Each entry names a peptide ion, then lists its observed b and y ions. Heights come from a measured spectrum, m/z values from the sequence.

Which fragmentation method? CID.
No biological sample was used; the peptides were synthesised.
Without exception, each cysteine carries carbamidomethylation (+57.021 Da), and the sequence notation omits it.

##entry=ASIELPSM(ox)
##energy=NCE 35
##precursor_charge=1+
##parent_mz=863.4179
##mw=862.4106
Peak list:
253.085 2% (y_2) | 350.138 100% (y_3) |
401.203 1% (b_4) | 463.222 16% (y_4) |
514.287 6% (b_5) | 592.265 3% (y_5) |
611.340 3% (b_6) | 698.372 9% (b_7) |
705.349 3% (y_6)
END

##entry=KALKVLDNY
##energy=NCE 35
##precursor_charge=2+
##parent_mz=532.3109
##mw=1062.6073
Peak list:
182.081 20% (y_1) | 200.139 5% (b_2) |
296.124 29% (y_2) | 313.223 15% (b_3) |
327.239 1% (b_6²⁺) | 376.203 7% (y_6²⁺) |
384.753 12% (b_7²⁺) | 411.151 15% (y_3) |
432.745 6% (y_7²⁺) | 441.318 41% (b_4) |
468.263 2% (y_8²⁺) | 524.235 100% (y_4) |
540.387 13% (b_5) | 623.304 12% (y_5) |
653.471 30% (b_6) | 751.398 27% (y_6) |
768.498 59% (b_7) | 864.483 40% (y_7) |
882.541 16% (b_8) | 935.520 88% (y_8)
END

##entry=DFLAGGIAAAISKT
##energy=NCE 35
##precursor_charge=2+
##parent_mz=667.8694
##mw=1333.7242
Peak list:
248.160 7% (y_2) | 335.193 27% (y_3) |
376.187 3% (b_3) | 416.250 1% (y_9²⁺) |
447.224 16% (b_4) | 448.277 20% (y_4) |
480.280 2% (y_11²⁺) | 504.245 17% (b_5) |
519.314 16% (y_5) | 536.822 8% (y_12²⁺) |
561.267 9% (b_6) | 590.351 26% (y_6) |
608.340 100% (b_13²⁺) | 610.356 22% (y_13²⁺) |
661.388 12% (y_7) | 674.351 38% (b_7) |
745.388 31% (b_8) | 774.472 8% (y_8) |
816.425 30% (b_9) | 831.493 19% (y_9) |
887.462 34% (b_10) | 888.515 50% (y_10) |
959.552 2% (y_11) | 1000.546 98% (b_11) |
1087.578 40% (b_12) | 1215.673 11% (b_13)
END

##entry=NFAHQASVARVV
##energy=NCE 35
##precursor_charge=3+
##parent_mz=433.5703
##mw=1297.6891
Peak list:
187.132 3% (y_3²⁺) | 217.155 4% (y_2) |
222.650 3% (y_4²⁺) | 235.611 1% (b_4²⁺) |
262.119 7% (b_2) | 272.184 18% (y_5²⁺) |
299.640 1% (b_5²⁺) | 315.700 14% (y_6²⁺) |
333.156 4% (b_3) | 335.159 24% (b_6²⁺) |
351.219 3% (y_7²⁺) | 373.256 13% (y_3) |
378.675 41% (b_7²⁺) | 415.248 23% (y_8²⁺) |
444.293 100% (y_4) | 463.728 6% (b_9²⁺) |
470.215 5% (b_4) | 483.778 16% (y_9²⁺) |
519.296 51% (y_10²⁺) | 541.778 7% (b_10²⁺) |
543.361 59% (y_5) | 591.312 20% (b_11²⁺) |
592.830 85% (y_11²⁺) | 598.273 6% (b_5) |
630.393 27% (y_6) | 669.310 12% (b_6) |
701.430 4% (y_7) | 756.342 10% (b_7)
END

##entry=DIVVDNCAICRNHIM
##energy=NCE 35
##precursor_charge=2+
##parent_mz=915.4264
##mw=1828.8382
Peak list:
328.187 5% (b_3) | 400.201 2% (y_3) |
427.255 3% (b_4) | 507.752 3% (y_8²⁺) |
514.244 4% (y_4) | 542.282 4% (b_5) |
587.768 3% (y_9²⁺) | 644.789 20% (y_10²⁺) |
656.325 5% (b_6) | 658.808 2% (b_11²⁺) |
670.345 7% (y_5) | 702.302 9% (y_11²⁺) |
715.829 3% (b_12²⁺) | 751.837 13% (y_12²⁺) |
784.359 100% (b_13²⁺) | 801.371 18% (y_13²⁺) |
816.356 6% (b_7) | 830.376 21% (y_6) |
840.901 74% (b_14²⁺) | 857.913 50% (y_14²⁺) |
887.393 59% (b_8) | 943.460 6% (y_7) |
1000.477 4% (b_9) | 1014.497 9% (y_8) |
1160.507 6% (b_10) | 1174.528 6% (y_9) |
1288.571 11% (y_10) | 1316.609 5% (b_11) |
1403.598 7% (y_11) | 1430.651 10% (b_12) |
1502.666 4% (y_12) | 1567.710 3% (b_13)
END

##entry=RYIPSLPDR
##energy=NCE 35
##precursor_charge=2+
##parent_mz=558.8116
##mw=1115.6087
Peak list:
175.119 38% (y_1) | 309.174 2% (b_5²⁺) |
320.172 4% (b_2) | 342.687 2% (y_6²⁺) |
387.199 10% (y_3) | 433.256 14% (b_3) |
500.283 4% (y_4) | 530.309 3% (b_4) |
587.315 3% (y_5) | 617.341 9% (b_5) |
684.367 37% (y_6) | 730.425 46% (b_6) |
797.452 13% (y_7) | 827.477 1% (b_7) |
942.504 100% (b_8) | 960.515 32% (y_8)
END

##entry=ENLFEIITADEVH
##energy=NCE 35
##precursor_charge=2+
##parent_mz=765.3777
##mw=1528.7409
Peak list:
244.093 3% (b_2) | 255.145 2% (y_2) |
357.177 7% (b_3) | 384.188 5% (y_3) |
499.215 34% (y_4) | 504.245 7% (b_4) |
570.252 39% (y_5) | 587.293 3% (y_10²⁺) |
633.288 11% (b_5) | 643.835 2% (y_11²⁺) |
671.299 100% (y_6) | 700.856 4% (y_12²⁺) |
746.372 23% (b_6) | 784.384 86% (y_7) |
859.456 24% (b_7) | 897.468 49% (y_8) |
960.504 13% (b_8) | 1026.510 41% (y_9) |
1031.541 12% (b_9) | 1146.568 4% (b_10) |
1173.579 27% (y_10) | 1275.610 2% (b_11) |
1286.663 7% (y_11) | 1374.679 5% (b_12)
END

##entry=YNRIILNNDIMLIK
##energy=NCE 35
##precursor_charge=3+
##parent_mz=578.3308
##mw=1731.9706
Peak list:
187.144 2% (y_3²⁺) | 217.611 2% (b_3²⁺) |
260.197 20% (y_2) | 274.153 4% (b_4²⁺) |
278.114 4% (b_2) | 309.206 1% (y_5²⁺) |
330.695 21% (b_5²⁺) | 366.720 3% (y_6²⁺) |
373.281 63% (y_3) | 387.237 28% (b_6²⁺) |
423.741 13% (y_7²⁺) | 434.215 9% (b_3) |
444.259 30% (b_7²⁺) | 480.763 44% (y_8²⁺) |
501.280 20% (b_8²⁺) | 504.321 48% (y_4) |
537.305 42% (y_9²⁺) | 547.299 36% (b_4) |
558.793 100% (b_9²⁺) | 593.847 13% (y_10²⁺) |
615.336 12% (b_10²⁺) | 617.405 66% (y_5) |
650.389 9% (y_11²⁺) | 660.383 79% (b_5) |
680.856 15% (b_11²⁺) | 728.439 44% (y_12²⁺) |
732.432 66% (y_6) | 737.398 41% (b_12²⁺) |
773.467 53% (b_6) | 785.461 41% (y_13²⁺) |
793.940 28% (b_13²⁺) | 846.475 56% (y_7) |
887.510 15% (b_7) | 960.518 53% (y_8) |
1001.553 1% (b_8) | 1073.602 18% (y_9) |
1116.580 2% (b_9)
END

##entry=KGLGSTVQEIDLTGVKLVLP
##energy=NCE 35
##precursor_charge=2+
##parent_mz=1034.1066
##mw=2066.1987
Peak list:
643.377 5% (b_7) | 700.375 1% (b_14²⁺) |
712.922 4% (y_13²⁺) | 749.909 2% (b_15²⁺) |
771.436 2% (b_8) | 813.957 2% (b_16²⁺) |
826.540 2% (y_8) | 856.496 1% (y_16²⁺) |
870.499 15% (b_17²⁺) | 885.006 1% (y_17²⁺) |
900.479 4% (b_9) | 920.033 40% (b_18²⁺) |
939.624 7% (y_9) | 941.548 1% (y_18²⁺) |
970.059 2% (y_19²⁺) | 976.575 100% (b_19²⁺) |
1013.563 11% (b_10) | 1128.589 7% (b_11) |
1241.674 9% (b_12) | 1342.721 8% (b_13) |
1399.743 2% (b_14) | 1498.811 17% (b_15)
END